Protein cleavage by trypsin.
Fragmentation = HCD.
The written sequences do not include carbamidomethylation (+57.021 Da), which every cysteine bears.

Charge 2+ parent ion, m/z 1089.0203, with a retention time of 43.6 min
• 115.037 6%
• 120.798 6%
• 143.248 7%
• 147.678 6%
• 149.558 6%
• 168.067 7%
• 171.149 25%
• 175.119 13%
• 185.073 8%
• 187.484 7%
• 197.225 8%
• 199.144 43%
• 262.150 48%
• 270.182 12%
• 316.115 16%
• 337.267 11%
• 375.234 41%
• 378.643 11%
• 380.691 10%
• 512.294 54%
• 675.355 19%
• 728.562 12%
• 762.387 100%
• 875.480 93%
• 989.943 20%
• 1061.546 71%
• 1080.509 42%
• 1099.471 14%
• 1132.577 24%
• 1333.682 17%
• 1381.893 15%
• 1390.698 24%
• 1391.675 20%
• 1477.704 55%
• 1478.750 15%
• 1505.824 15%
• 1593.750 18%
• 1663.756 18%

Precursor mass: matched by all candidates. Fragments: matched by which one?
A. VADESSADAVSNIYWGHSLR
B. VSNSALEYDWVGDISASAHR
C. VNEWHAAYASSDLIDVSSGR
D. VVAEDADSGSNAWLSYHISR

D; VVAEDADSGSNAWLSYHISR. Matching the b and y ions to the spectrum gives 3 for A, 1 for B, 1 for C and 16 for D.

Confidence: 0.99
Interpreted peaks: {"a2": 171.149, "y1": 175.119, "b2": 199.144, "y2": 262.150, "b3": 270.182, "internal-AED": 316.115, "y3": 375.234, "y4": 512.294, "y5": 675.355, "y6": 762.387, "y7": 875.480, "y18^2": 989.943, "y8": 1061.546, "parent-NH3^2": 1080.509, "b12-NH3": 1099.471, "y9": 1132.577, "y11": 1333.682, "y12": 1390.698, "y13": 1477.704, "y15": 1663.756}